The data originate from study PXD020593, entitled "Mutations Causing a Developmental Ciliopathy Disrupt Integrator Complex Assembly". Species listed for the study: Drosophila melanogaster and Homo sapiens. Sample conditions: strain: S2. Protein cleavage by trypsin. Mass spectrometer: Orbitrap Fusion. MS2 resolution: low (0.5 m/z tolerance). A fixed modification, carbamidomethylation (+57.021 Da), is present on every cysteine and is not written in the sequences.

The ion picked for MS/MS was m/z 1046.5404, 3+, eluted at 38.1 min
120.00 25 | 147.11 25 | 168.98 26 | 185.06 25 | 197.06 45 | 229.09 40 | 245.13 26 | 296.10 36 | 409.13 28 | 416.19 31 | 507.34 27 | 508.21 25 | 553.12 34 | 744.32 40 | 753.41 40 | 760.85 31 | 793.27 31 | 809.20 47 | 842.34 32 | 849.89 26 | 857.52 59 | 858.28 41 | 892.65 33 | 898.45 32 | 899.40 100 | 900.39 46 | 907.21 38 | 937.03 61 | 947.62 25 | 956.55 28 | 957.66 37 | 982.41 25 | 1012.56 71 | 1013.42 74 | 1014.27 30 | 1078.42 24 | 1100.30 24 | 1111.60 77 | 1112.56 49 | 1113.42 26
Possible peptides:
#1 ALQDLAMLRTLDLGENQIRTFDNQSFK - 90%
PTMs: none | Molecular formula: C136H221N39O44S | Intensity explained: 26% | Backbone bonds with an ion: 7 of 26 | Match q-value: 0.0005 | Precursor neutral mass: 3136.599 Da | Order not fixed by the main ion series: A1-L2, Q3-R9, G14-F26
Fragment annotation:
120.00 25 "Imm-F" | 147.11 25 "y1" | 168.98 26 "?" | 185.06 25 "b2" | 197.06 45 "?" | 229.09 40 "?" | 245.13 26 "?" | 296.10 36 "?" | 409.13 28 "?" | 416.19 31 "?" | 507.34 27 "?" | 508.21 25 "?" | 553.12 34 "?" | 744.32 40 "?" | 753.41 40 "?" | 760.85 31 "?" | 793.27 31 "?" | 809.20 47 "?" | 842.34 32 "y14++" | 849.89 26 "?" | 857.52 59 "?" | 858.28 41 "?" | 892.65 33 "?" | 898.45 32 "?" | 899.40 100 "y15++" | 900.39 46 "?" | 907.21 38 "?" | 937.03 61 "?" | 947.62 25 "y16-H2O++" | 956.55 28 "y16++" | 957.66 37 "?" | 982.41 25 "?" | 1012.56 71 "b9" | 1013.42 74 "y17++" | 1014.27 30 "?" | 1078.42 24 "?" | 1100.30 24 "?" | 1111.60 77 "?" | 1112.56 49 "?" | 1113.42 26 "?"